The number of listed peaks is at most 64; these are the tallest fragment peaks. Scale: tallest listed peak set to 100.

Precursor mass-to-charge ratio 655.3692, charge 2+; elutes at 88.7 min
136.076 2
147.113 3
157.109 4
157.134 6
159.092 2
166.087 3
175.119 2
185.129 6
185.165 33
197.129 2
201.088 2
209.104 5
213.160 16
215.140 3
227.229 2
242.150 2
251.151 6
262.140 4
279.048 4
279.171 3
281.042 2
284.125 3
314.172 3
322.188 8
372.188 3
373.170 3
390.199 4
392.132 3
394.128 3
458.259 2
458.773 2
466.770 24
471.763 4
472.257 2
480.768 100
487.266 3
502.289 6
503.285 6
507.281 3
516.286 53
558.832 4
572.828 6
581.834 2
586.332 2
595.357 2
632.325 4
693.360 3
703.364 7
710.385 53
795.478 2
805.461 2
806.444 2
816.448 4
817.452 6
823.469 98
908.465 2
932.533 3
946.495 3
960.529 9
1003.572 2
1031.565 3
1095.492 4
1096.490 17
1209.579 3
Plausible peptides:
1. RPLVEDLHALF	very strong, 99%
Theoretical neutral mass: 1308.7190 Da
Precursor mass error: +3.7 ppm
Share of listed intensity explained: 73%
Bond coverage: 6 of 10
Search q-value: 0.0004
Measured neutral mass: 1308.724 Da
Termini: one end was not made by the enzyme
Stretches of unproven order: R1-E5
Fragment annotation:
136.076 2 unknown
147.113 3 unknown
157.109 4 unknown
157.134 6 int. AL-28
159.092 2 unknown
166.087 3 y1
175.119 2 unknown
185.129 6 int. AL
185.165 33 int. LV-28
197.129 2 unknown
201.088 2 unknown
209.104 5 int. HA
213.160 16 int. LV
215.140 3 unknown
227.229 2 unknown
242.150 2 unknown
251.151 6 int. LH
262.140 4 unknown
279.048 4 unknown
279.171 3 y2
281.042 2 unknown
284.125 3 unknown
314.172 3 unknown
322.188 8 int. LHA
372.188 3 unknown
373.170 3 unknown
390.199 4 unknown
392.132 3 unknown
394.128 3 unknown
458.259 2 unknown
458.773 2 unknown
466.770 24 unknown
471.763 4 b8-18^2
472.257 2 unknown
480.768 100 b8^2
487.266 3 y4
502.289 6 unknown
503.285 6 unknown
507.281 3 b9-18^2
516.286 53 b9^2
558.832 4 unknown
572.828 6 b10^2
581.834 2 unknown
586.332 2 unknown
595.357 2 b5
632.325 4 unknown
693.360 3 b6-17
703.364 7 unknown
710.385 53 b6
795.478 2 a7
805.461 2 b7-18
806.444 2 b7-17
816.448 4 unknown
817.452 6 unknown
823.469 98 b7
908.465 2 unknown
932.533 3 a8
946.495 3 unknown
960.529 9 b8
1003.572 2 a9
1031.565 3 b9
1095.492 4 unknown
1096.490 17 unknown
1209.579 3 unknown

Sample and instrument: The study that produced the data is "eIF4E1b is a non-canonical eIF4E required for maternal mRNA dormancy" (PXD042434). This one is from Danio rerio. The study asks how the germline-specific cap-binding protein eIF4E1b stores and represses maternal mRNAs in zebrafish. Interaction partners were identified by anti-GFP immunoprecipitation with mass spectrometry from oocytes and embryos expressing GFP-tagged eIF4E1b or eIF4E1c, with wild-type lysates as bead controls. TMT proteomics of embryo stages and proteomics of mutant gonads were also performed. Proteins were cut into peptides with trypsin. Peptides were fragmented with HCD.